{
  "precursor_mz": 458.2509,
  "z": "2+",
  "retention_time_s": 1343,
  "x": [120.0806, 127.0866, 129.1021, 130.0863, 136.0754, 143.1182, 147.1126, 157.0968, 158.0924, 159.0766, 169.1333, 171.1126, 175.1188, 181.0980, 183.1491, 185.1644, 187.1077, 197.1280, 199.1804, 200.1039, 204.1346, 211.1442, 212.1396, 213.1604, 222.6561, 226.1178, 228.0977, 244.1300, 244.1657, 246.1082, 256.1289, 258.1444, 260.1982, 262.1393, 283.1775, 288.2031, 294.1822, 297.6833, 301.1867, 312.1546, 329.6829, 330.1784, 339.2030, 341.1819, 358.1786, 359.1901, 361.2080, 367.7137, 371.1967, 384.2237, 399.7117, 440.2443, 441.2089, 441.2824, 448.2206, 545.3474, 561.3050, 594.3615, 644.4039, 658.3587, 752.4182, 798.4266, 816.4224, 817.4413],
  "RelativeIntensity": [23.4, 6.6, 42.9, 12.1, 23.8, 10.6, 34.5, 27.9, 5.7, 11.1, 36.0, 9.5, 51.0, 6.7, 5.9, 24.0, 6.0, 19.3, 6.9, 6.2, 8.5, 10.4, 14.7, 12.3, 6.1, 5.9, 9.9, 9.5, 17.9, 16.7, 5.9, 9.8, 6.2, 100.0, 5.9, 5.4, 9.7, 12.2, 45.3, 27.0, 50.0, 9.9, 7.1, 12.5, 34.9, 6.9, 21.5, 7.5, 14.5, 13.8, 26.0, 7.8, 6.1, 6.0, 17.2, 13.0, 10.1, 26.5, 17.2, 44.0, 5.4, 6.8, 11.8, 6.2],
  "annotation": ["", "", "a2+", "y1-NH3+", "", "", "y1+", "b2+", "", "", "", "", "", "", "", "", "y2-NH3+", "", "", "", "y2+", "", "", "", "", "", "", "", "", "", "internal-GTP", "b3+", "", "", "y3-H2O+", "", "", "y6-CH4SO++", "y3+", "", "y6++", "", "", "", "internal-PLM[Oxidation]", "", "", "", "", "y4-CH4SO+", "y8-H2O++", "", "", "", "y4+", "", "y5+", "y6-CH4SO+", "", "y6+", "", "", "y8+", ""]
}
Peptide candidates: {"VGTPLM[Oxidation]PGK": "almost certain, 99%"}
Molecular formula: C40H70N10O12S
Bond coverage: 8 of 8
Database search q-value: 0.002
From protein: Glucan endo-1,3-beta-D-glucosidase (OLE9, Q94G86)
Measured neutral mass: 914.487 Da

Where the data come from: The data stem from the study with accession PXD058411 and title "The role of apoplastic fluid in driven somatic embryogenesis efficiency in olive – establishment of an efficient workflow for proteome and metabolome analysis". The material is from Olea europaea subsp. europaea. Protease: trypsin. For these measurements the instrument was Orbitrap Exploris 240.